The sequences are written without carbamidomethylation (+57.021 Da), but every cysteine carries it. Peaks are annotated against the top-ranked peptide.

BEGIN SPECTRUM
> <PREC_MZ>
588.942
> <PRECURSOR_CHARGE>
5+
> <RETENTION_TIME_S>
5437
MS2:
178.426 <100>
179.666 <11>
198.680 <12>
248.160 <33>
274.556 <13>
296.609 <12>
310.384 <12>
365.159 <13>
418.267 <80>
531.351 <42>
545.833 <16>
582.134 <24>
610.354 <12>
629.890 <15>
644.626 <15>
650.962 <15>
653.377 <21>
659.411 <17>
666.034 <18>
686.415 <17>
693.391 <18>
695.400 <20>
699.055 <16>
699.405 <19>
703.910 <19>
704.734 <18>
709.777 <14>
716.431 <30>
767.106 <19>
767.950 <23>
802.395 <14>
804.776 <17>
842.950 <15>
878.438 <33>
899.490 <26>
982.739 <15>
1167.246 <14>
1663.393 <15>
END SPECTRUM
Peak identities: 248.160 = y(2); 418.267 = y(4); 531.351 = y(5); 659.411 = y(6); 716.431 = y(7); 686.415 = y(13) 2+; 767.950 = y(14) 2+; 653.377 = b(13) 2+; 703.910 = b(14) 2+; 842.950 = b(16) 2+; 899.490 = b(17) 2+; 704.734 = b(20) 3+; 699.405 = y(7)-NH3
Interpretation: SASLHLPKLSITGTYDLKSVLGQLGITK
Probability correct: 90%
Modified residues: none
Formula: C133H226N34O40
Source protein: Alpha-1-antitrypsin (SERPINA1, P01009)
Location: 307-334

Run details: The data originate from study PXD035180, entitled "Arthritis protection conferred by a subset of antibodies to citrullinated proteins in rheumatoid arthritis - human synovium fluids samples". Derived from Homo sapiens. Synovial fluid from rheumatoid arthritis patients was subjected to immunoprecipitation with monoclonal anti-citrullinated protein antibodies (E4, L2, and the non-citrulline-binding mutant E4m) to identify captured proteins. Recorded for this sample: material: synovial fluid, immunoprecipitated; clinical group: rheumatoid arthritis. Peptides were generated by digestion with trypsin. The fragmentation method was HCD, and the measurements were made on Orbitrap Fusion Lumos.